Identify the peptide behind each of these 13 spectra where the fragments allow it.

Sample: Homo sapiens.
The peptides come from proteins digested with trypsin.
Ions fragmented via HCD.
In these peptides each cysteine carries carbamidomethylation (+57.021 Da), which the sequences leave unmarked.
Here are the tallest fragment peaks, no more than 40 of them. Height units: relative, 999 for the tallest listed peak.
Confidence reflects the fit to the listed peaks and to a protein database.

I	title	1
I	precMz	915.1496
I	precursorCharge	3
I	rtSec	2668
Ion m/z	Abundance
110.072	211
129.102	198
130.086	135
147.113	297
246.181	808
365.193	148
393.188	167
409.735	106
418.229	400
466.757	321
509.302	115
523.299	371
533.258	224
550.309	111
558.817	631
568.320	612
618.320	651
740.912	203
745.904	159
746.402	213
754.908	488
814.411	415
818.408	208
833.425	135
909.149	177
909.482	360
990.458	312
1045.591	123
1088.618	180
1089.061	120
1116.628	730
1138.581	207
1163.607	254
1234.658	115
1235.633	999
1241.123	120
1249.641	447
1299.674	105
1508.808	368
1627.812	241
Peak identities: 147.113 is y1, 246.181 is y2, 418.229 is y4, 533.258 is y5, 1138.581 is y10, 1235.633 is y11, 618.320 is y11++, 1627.812 is y15, 814.411 is y15++, 568.320 is b5, 409.735 is b7++, 466.757 is b8++, 1045.591 is b9, 523.299 is b9++, 1116.628 is b10, 558.817 is b10++, 1508.808 is b14, 754.908 is b14++, 1163.607 is b21++, 1249.641 is b23++, 129.102 is y1-H2O, 130.086 is y1-NH3, 550.309 is b5-H2O, 745.904 is b14-H2O++, 746.402 is b14-NH3++, 1241.123 is b23-NH3++, 909.149 is parent-H2O+++, 909.482 is parent-NH3+++, 365.193 is internal LHN, 393.188 is internal PGTH, 110.072 is immonium H
Suggested sequence: RKPADLHNLAPGTHPPFLTFN[Deamidated]GDVK
Assignment confidence: 90%
Mass error: +1.0 ppm; Intensity explained: 88%; Cleavages seen: 11 of 24; Order not shown by the fragments: R1-D5, L6-H7, P11-H14, P16-F20, G22-D23

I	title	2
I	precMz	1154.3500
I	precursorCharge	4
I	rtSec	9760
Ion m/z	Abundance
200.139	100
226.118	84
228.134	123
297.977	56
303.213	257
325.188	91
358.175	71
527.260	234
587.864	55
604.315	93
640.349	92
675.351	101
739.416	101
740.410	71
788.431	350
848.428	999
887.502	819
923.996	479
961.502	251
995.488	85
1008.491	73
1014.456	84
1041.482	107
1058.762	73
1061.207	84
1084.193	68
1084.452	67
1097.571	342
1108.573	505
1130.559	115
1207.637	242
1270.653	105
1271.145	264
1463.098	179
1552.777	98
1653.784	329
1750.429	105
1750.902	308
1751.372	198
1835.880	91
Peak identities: 303.213 is y2, 604.315 is y5, 848.428 is y7, 961.502 is y8, 1108.573 is y9, 1207.637 is y10, 923.996 is y16++, 1750.902 is y30++, 1463.098 is y38+++, 1097.571 is y38++++, 228.134 is b2, 325.188 is b3, 200.139 is a2, 358.175 is internal PPY, 527.260 is internal PPGFQ, 640.349 is internal PPGFQL, 675.351 is internal PPYFVA
Suggested sequence: NIPPYFVALVPQ[Deamidated]EEELDDQKIQVTPPGFQLVFLPFADDKR
Assignment confidence: 30%
Runners-up: NIPPYFVALVPQEEELDDQ[Deamidated]KIQVTPPGFQLVFLPFADDKR 30%; NIPPYFVALVPQEEELDDQKIQ[Deamidated]VTPPGFQLVFLPFADDKR 25%; none of these 15%

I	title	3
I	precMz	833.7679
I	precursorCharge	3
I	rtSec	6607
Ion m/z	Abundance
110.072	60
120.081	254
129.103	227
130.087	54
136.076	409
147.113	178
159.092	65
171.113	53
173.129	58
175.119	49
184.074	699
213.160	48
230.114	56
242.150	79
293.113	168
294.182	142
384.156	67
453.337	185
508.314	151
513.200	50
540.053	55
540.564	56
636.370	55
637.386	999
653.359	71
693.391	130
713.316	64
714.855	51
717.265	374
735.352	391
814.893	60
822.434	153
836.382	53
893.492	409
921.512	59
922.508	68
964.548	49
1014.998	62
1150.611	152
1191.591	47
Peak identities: 147.113 is y1, 294.182 is y2, 508.314 is y4, 636.370 is y6, 693.391 is y7, 822.434 is y8, 921.512 is y9, 1150.611 is y11, 893.492 is y17++, 384.156 is b3, 513.200 is b4, 713.316 is b6, 129.103 is y1-H2O, 130.087 is y1-NH3, 230.114 is internal GAT, 120.081 is immonium F, 136.076 is immonium Y, 922.508 is y9 M+1
Suggested sequence: GYYEVTPPTLVQTQVEGGATLFK as its M+1 isotope
Assignment confidence: 90%
Intensity explained: 42%; Cleavages seen: 11 of 22; Order not shown by the fragments: G1-Y3, V5-T6, P7-Q12, T13-Q14, G18-A19, T20-L21

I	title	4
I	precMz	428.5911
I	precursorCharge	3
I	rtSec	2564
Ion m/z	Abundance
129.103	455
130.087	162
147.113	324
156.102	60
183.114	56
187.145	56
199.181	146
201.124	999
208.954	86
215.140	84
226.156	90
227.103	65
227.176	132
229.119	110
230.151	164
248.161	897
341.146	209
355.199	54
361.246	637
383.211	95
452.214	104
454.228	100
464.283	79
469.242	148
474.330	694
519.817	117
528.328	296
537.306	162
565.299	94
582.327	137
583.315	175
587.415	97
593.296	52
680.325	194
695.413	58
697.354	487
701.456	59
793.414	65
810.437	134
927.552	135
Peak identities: 147.113 is y1, 248.161 is y2, 361.246 is y3, 474.330 is y4, 587.415 is y5, 701.456 is y6, 927.552 is y8, 464.283 is y8++, 528.328 is y9++, 229.119 is b2, 583.315 is b5, 697.354 is b6, 810.437 is b7, 129.103 is y1-H2O, 130.087 is y1-NH3, 230.151 is y2-H2O, 519.817 is y9-NH3++, 565.299 is b5-H2O, 680.325 is b6-NH3, 793.414 is b7-NH3, 201.124 is a2, 187.145 is internal IT-CO, 199.181 is internal IL-CO, 215.140 is internal IT, 226.156 is internal KP, 227.103 is internal PE, 227.176 is internal IL, 341.146 is internal PEN, 355.199 is internal KPE, 454.228 is internal PENI, 469.242 is internal KPEN
Suggested sequence: DIKPENILITK
Assignment confidence: 99%
Mass error: +1.4 ppm; Intensity explained: 90%; Cleavages seen: 8 of 10; Order not shown by the fragments: D1-I2, P4-E5

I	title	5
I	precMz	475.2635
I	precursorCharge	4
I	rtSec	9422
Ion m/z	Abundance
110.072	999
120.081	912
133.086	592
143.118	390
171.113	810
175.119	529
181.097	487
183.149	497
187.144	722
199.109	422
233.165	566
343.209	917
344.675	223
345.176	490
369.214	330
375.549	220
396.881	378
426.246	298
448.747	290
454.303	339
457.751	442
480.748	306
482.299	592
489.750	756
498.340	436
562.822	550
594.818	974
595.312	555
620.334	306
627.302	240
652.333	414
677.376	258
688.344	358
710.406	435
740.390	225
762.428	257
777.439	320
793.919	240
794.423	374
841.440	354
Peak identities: 175.119 is y1, 343.209 is y3, 627.302 is y5, 740.390 is y6, 841.440 is y7, 489.750 is y8++, 594.818 is y10++, 396.881 is y10+++, 652.333 is y11++, 793.919 is y14++, 199.109 is b2, 369.214 is b4, 482.299 is b5, 710.406 is b7, 426.246 is y4-CH4SO, 777.439 is y7-CH4SO, 457.751 is y8-CH4SO++, 480.748 is y8-H2O++, 562.822 is y10-CH4SO++, 620.334 is y11-CH4SO++, 181.097 is b2-H2O, 171.113 is a2, 454.303 is a5, 110.072 is immonium H, 794.423 is y14++ M+1
Suggested sequence: PTLGLIDPLHTLHM[Oxidation]PAR
Assignment confidence: 99%
Mass error: +0.3 ppm; Intensity explained: 64%; Cleavages seen: 12 of 16; Order not shown by the fragments: P1-T2, P8-L9, H13-M14, P15-A16

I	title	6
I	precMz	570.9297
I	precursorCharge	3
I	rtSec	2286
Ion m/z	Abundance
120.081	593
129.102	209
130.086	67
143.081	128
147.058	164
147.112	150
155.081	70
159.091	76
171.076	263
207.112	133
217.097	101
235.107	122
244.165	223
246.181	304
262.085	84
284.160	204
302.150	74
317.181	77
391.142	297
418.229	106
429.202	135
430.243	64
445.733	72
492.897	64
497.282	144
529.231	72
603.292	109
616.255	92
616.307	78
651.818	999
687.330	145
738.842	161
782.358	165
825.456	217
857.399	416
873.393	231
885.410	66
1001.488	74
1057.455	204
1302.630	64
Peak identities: 147.112 is y1, 246.181 is y2, 418.229 is y4, 687.330 is y7, 873.393 is y9, 1001.488 is y10, 603.292 is y12++, 1302.630 is y13, 651.818 is y13++, 129.102 is y1-H2O, 130.086 is y1-NH3, 391.142 is b3-H2O, 155.081 is internal PG, 302.150 is internal PGF, 430.243 is internal PGFK, 616.307 is internal PGFKGE, 120.081 is immonium F
Suggested sequence: [Carbamyl]-FSMPGFKGEGPDGDVK
Assignment confidence: 99%
Mass error: -2.7 ppm; Intensity explained: 52%; Cleavages seen: 8 of 15; Order not shown by the fragments: F1-M3, G5-F6, G8-E9, G10-D12, G13-D14

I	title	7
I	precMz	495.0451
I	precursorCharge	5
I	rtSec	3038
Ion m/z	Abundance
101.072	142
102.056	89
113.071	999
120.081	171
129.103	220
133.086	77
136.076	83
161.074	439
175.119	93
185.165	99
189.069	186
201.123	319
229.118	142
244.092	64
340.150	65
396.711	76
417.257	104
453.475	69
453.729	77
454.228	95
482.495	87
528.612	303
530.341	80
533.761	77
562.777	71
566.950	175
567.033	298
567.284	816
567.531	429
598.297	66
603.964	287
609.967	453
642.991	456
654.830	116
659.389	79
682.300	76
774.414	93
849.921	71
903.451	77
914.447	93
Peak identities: 175.119 is y1, 417.257 is y3, 530.341 is y4, 659.389 is y5, 774.414 is y6, 903.451 is y7, 533.761 is y8++, 654.830 is y10++, 528.612 is y12+++, 849.921 is y13++, 566.950 is y13+++, 914.447 is y14++, 609.967 is y14+++, 642.991 is y15+++, 189.069 is b2, 161.074 is a2, 201.123 is internal DL-CO, 229.118 is internal DL, 244.092 is internal QD, 101.072 is immonium Q, 102.056 is immonium E, 120.081 is immonium F, 136.076 is immonium Y
Suggested sequence: GMQDLVEDFKNKYEDEINKR
Assignment confidence: 99%
Mass error: +3.7 ppm; Intensity explained: 50%; Cleavages seen: 13 of 19; Order not shown by the fragments: G1-M2, Q3-L5, F9-K10, N11-K12, N18-K19

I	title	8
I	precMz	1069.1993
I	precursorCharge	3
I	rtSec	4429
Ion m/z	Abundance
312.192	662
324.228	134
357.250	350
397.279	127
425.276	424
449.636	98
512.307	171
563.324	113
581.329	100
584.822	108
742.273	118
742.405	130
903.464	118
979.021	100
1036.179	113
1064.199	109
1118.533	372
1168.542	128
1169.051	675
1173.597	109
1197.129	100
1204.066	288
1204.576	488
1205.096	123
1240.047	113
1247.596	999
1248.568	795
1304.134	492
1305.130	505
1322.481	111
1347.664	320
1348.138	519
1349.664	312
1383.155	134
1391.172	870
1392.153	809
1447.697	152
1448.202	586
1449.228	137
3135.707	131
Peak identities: 357.250 is y3, 1173.597 is y10, 1168.542 is y21++, 1204.066 is y22++, 1247.596 is y23++, 1304.134 is y24++, 1347.664 is y25++, 1391.172 is y26++, 1447.697 is y27++, 312.192 is b3, 425.276 is b4, 512.307 is b5, 581.329 is b6-H2O, 397.279 is a4, 324.228 is internal PLL, 1204.576 is y22++ M+1
Suggested sequence: TPLLSSLSATSNNSTVACIDRN[Deamidated]GLQSCPIK
Assignment confidence: 45%
Runners-up: TPLLSSLSATSNNSTVACIDRNGLQ[Deamidated]SCPIK 35%; none of these 20%

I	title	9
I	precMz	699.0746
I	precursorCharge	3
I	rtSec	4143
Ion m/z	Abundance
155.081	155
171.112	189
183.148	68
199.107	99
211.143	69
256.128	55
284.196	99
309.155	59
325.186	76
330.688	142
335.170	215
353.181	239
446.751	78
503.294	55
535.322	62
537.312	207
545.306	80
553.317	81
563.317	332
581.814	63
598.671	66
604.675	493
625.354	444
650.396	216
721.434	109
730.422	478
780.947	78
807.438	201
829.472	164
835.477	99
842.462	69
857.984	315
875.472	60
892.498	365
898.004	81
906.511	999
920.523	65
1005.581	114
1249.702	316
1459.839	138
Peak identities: 537.312 is y4, 650.396 is y5, 721.434 is y6, 835.477 is y7, 892.498 is y8, 446.751 is y8++, 1005.581 is y9, 503.294 is y9++, 1249.702 is y11, 625.354 is y11++, 1459.839 is y13, 730.422 is y13++, 780.947 is y14++, 829.472 is y15++, 857.984 is y16++, 906.511 is y17++, 604.675 is y17+++, 171.112 is b2, 284.196 is b3, 535.322 is b6, 875.472 is y8-NH3, 898.004 is y17-NH3++, 155.081 is internal PG, 183.148 is internal IP-CO, 199.107 is internal PT, 211.143 is internal IP, 256.128 is internal GPT, 325.186 is internal GIPG, 353.181 is internal PGPT, 563.317 is internal PGPTPL
Suggested sequence: LGIPGPTPLPFLGNALSFRK
Assignment confidence: 99%
Mass error: +1.4 ppm; Intensity explained: 86%; Cleavages seen: 13 of 19; Order not shown by the fragments: L1-G2, P8-L9, P10-F11, S17-K20

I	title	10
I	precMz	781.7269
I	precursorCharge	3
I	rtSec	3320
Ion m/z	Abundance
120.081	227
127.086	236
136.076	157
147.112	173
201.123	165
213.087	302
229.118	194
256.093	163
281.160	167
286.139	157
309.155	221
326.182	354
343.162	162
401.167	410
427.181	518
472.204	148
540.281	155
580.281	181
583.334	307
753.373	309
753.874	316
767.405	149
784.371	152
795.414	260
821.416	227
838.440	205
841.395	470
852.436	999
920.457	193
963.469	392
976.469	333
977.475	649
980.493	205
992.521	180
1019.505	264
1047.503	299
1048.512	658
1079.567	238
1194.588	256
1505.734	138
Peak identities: 147.112 is y1, 583.334 is y4, 795.414 is y6, 852.436 is y7, 980.493 is y8, 1079.567 is y9, 1194.588 is y10, 1505.734 is y13, 753.373 is y13++, 326.182 is b3, 540.281 is b5, 767.405 is b7, 838.440 is b8, 963.469 is y8-NH3, 309.155 is b3-NH3, 821.416 is b8-NH3, 201.123 is internal DI-CO, 213.087 is internal PD, 229.118 is internal DI, 343.162 is internal DIN, 427.181 is internal PDVD, 753.874 is y13++ M+1
Suggested sequence: [Carbamyl]-GPKVDINAPDVDVQGPDWHLK
Assignment confidence: 99%
Mass error: -2.8 ppm; Intensity explained: 55%; Cleavages seen: 11 of 20; Order not shown by the fragments: G1-K3, V4-D5, I6-N7, P9-V11, P16-D17, W18-L20

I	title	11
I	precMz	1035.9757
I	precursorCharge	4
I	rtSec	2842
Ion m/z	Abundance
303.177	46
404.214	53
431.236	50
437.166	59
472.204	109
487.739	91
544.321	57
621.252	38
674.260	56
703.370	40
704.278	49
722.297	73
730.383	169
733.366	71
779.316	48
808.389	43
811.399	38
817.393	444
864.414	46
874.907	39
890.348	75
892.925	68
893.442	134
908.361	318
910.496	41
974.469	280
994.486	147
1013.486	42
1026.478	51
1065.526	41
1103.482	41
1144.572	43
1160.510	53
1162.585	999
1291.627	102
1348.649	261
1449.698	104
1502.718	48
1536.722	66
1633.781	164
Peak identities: 303.177 is y2, 431.236 is y3, 544.321 is y4, 730.383 is y6, 893.442 is y7, 994.486 is y8, 1065.526 is y9, 1162.585 is y10, 1291.627 is y11, 1348.649 is y12, 1449.698 is y13, 1536.722 is y14, 1633.781 is y15, 817.393 is y15++, 874.907 is y16++, 1144.572 is y10-H2O, 808.389 is y15-H2O++, 437.166 is internal AYSD, 472.204 is internal PSTGE
Suggested sequence: [Carbamyl]-GCLDEETSRALSAPRADAKAYSDPSTGEPATYGELQQR
Assignment confidence: 90%
Mass error: -8.5 ppm; Intensity explained: 66%; Cleavages seen: 14 of 37; Order not shown by the fragments: G1-S22, G33-E34, Q37-R38

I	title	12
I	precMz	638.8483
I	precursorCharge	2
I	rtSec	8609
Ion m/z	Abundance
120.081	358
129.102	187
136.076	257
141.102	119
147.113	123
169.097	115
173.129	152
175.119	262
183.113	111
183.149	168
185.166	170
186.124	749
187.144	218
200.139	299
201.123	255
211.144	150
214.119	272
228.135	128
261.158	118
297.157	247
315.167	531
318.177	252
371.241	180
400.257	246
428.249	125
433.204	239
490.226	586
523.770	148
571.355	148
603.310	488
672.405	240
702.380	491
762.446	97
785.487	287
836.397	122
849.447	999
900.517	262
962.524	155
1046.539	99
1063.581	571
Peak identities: 147.113 is y1, 261.158 is y2, 318.177 is y3, 433.204 is y4, 490.226 is y5, 603.310 is y6, 702.380 is y7, 849.447 is y8, 962.524 is y9, 201.123 is b2, 315.167 is b3, 428.249 is b4, 129.102 is y1-H2O, 183.113 is b2-H2O, 297.157 is b3-H2O, 173.129 is a2, 400.257 is a4, 200.139 is internal NI-CO, 228.135 is internal NI, 120.081 is immonium F
Suggested sequence: ISNIFVIGN[Deamidated]GNK
Assignment confidence: 50%
Runners-up: LSNIFVIGN[Deamidated]GNK 50%

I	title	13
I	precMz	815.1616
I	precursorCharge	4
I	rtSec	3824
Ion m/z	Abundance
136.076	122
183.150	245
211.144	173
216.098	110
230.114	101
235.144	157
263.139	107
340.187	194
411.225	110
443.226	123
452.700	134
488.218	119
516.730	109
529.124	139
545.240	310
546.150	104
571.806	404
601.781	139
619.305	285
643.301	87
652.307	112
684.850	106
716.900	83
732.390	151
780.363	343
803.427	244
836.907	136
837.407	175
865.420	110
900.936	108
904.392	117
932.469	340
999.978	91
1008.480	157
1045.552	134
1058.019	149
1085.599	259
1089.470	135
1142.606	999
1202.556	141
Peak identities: 619.305 is y5, 732.390 is y6, 803.427 is y7, 932.469 is y8, 1045.552 is y9, 1142.606 is y10, 571.806 is y10++, 904.392 is b8, 452.700 is b8++, 488.218 is b9++, 516.730 is b10++, 1089.470 is b11, 545.240 is b11++, 1202.556 is b12, 601.781 is b12++, 652.307 is b13++, 780.363 is b15++, 836.907 is b16++, 865.420 is b17++, 900.936 is b18++, 1008.480 is b20++, 1058.019 is b21++, 643.301 is b13-H2O++, 183.150 is internal PL-CO, 211.144 is internal PL, 216.098 is internal TN, 230.114 is internal TQ, 340.187 is internal PLE, 411.225 is internal PLEA, 837.407 is b16++ M+1
Suggested sequence: HTHVQDGEAGGITQQIGATNVPLEAINEQTK as its M+1 isotope
Assignment confidence: 90%
Intensity explained: 82%; Cleavages seen: 17 of 30; Order not shown by the fragments: H1-E8, T19-N20, N27-K31